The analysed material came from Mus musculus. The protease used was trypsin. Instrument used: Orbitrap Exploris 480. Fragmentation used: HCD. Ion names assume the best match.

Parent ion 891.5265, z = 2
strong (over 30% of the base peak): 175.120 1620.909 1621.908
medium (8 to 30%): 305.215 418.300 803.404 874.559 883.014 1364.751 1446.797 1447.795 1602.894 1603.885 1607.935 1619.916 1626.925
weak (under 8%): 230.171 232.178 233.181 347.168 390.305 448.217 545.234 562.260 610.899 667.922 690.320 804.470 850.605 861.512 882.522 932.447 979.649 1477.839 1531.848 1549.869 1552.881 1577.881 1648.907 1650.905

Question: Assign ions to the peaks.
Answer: 175.120 y(1), 347.168 y(3), 448.217 y(4), 562.260 y(5), 690.320 y(6), 803.404 y(7), 932.447 y(8), 1364.751 y(9), 418.300 b(1), 850.605 b(2), 979.649 b(3), 610.899 b(5)(2+), 667.922 b(6)(2+), 1607.935 b(9), 804.470 b(9)(2+), 545.234 y(5)-17, 390.305 a(1), 882.522 p-18(2+), 883.014 p-17(2+), 305.215 intact tag

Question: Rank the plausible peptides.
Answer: [+304.2071]-IK[+304.2071]EIQNTGDR - confident